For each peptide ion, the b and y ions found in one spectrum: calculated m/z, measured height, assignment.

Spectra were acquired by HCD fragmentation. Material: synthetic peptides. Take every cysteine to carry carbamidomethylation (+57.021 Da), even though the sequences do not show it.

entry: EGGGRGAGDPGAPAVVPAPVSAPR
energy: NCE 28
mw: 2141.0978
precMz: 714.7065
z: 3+
masses: [172.1080, 175.1190, 187.0713, 272.1717, 313.6847, 343.2088, 349.2032, 397.7296, 427.6912, 430.2408, 447.2638, 456.2019, 457.2154, 491.7205, 514.2368, 529.3093, 540.2469, 575.7654, 580.8430, 585.2739, 625.2996, 626.3621, 642.2954, 674.8339, 693.3986, 697.3992, 723.3602, 757.3223, 794.4519, 893.5203, 911.3966, 982.4337, 992.5887, 1063.6259, 1150.5236, 1160.6786, 1249.5920, 1348.6604]
heights: [1, 1, 1, 1, 12, 1, 1, 14, 1, 2, 5, 4, 1, 15, 1, 1, 10, 29, 10, 1, 18, 10, 1, 6, 1, 3, 1, 19, 100, 13, 2, 35, 5, 2, 3, 4, 3, 4]
ann: ["y3++", "y1", "b2", "y2", "y6++", "y3", "y7++", "y8++", "b10++", "y4", "y9++", "b11++", "b5", "b12++", "b6", "y5", "b13++", "b14++", "y12++", "b7", "b15++", "y6", "b8", "b16++", "y15++", "y7", "b17++", "b9", "y8", "y9", "b11", "b12", "y10", "y11", "b14", "y12", "b15", "b16"]

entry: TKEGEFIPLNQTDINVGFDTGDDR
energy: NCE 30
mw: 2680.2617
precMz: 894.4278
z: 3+
masses: [175.1190, 230.1499, 290.1459, 359.1925, 462.1943, 545.2566, 563.2420, 629.3273, 678.2689, 692.3250, 805.4091, 825.3373, 882.3588, 938.9372, 981.4272, 1015.5459, 1060.0208, 1069.0134, 1095.4701, 1129.5887, 1323.5812, 1424.6288]
heights: [23, 8, 23, 3, 5, 5, 25, 4, 19, 11, 72, 18, 100, 17, 27, 9, 6, 23, 39, 7, 14, 9]
ann: ["y1", "b2", "y2", "b3", "y4", "b5", "y5", "b11++", "y6", "b6", "b7", "y7", "y8", "y17++", "y9", "b9", "b19++", "y19++", "y10", "b10", "y12", "y13"]

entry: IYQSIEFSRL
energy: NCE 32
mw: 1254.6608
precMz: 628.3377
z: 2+
masses: [132.1019, 277.1547, 288.2030, 375.2350, 405.2133, 492.2453, 522.3035, 651.3461, 764.4301, 851.4622, 979.5208, 1142.5841]
heights: [4, 18, 3, 12, 7, 3, 33, 56, 33, 100, 87, 20]
ann: ["y1", "b2", "y2", "y3", "b3", "b4", "y4", "y5", "y6", "y7", "y8", "y9"]

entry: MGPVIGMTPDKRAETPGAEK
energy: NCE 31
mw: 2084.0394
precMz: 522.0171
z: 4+
masses: [147.1128, 189.0692, 276.1554, 286.1220, 385.1904, 401.2106, 404.2140, 433.5615, 467.2440, 495.2514, 498.2745, 501.2667, 529.9313, 543.7988, 555.2960, 567.6260, 600.6489, 601.3122, 602.3144, 632.9998, 649.8386, 652.0070, 686.3364, 700.3624, 765.8827, 787.3841, 794.3934, 850.9354, 900.4697, 905.4529, 1086.5902, 1298.6699]
heights: [15, 13, 3, 4, 6, 2, 3, 17, 7, 1, 5, 10, 16, 44, 7, 31, 9, 11, 5, 14, 55, 20, 2, 21, 15, 3, 100, 56, 11, 2, 2, 1]
ann: ["y1", "b2", "y2", "b3", "b4", "y11+++", "y4", "y12+++", "y13+++", "b14+++", "b5", "y5", "y15+++", "y10++", "b6", "y16+++", "y17+++", "y11++", "y6", "y18+++", "y12++", "y19+++", "b7", "y13++", "y14++", "b8", "y15++", "y16++", "y17++", "b18++", "y10", "y12"]

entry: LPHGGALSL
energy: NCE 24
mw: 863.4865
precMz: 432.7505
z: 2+
masses: [110.0706, 132.1019, 211.1441, 219.1339, 323.6872, 332.2180, 348.2030, 367.2032, 405.2245, 462.2459, 533.2831, 646.3671, 733.3992, 751.4097]
heights: [1, 71, 3, 97, 3, 1, 4, 18, 1, 2, 30, 100, 81, 6]
ann: ["imm H", "y1", "b2", "y2", "b7++", "y3", "b3", "b8++", "b4", "b5", "b6", "b7", "b8", "y8"]

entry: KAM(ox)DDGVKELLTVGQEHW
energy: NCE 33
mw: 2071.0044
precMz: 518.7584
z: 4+
masses: [200.1394, 205.0972, 300.1323, 317.6287, 328.6430, 342.1561, 347.1747, 428.7010, 431.2104, 439.8955, 447.2383, 462.2017, 471.1987, 495.7317, 499.2683, 552.2737, 577.2286, 599.2573, 608.8157, 634.2501, 656.2787, 659.3396, 708.8738, 733.3185, 755.3471, 861.4135, 972.4620, 990.4561, 1103.5402]
heights: [3, 13, 3, 1, 5, 44, 4, 1, 1, 5, 5, 6, 19, 24, 1, 54, 7, 8, 18, 3, 100, 10, 1, 28, 17, 5, 1, 2, 1]
ann: ["b2", "y1", "y4++", "b6++", "y5++", "y2", "b3", "y7++", "b8++", "b12+++", "y11+++", "b4", "y3", "b9++", "y13+++", "b10++", "b5", "y4", "b11++", "b6", "y5", "b12++", "b13++", "b7", "y6", "b8", "y17++", "b9", "b10"]

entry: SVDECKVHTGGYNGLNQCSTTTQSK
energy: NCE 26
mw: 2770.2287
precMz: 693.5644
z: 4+
masses: [147.1128, 187.1077, 234.1448, 362.2034, 431.1772, 456.7082, 463.2511, 520.7375, 564.2988, 577.7590, 620.6162, 634.3010, 662.8117, 665.3464, 667.2957, 752.3785, 752.8279, 809.3699, 858.3863, 912.4091, 1040.4677]
heights: [11, 19, 14, 10, 6, 12, 23, 10, 27, 12, 8, 8, 13, 44, 25, 100, 12, 8, 17, 69, 13]
ann: ["y1", "b2", "y2", "y3", "b4", "y8++", "y4", "y9++", "y5", "y10++", "b17+++", "y11++", "y12++", "y6", "b12++", "y7", "b14++", "b15++", "y16++", "y8", "y9"]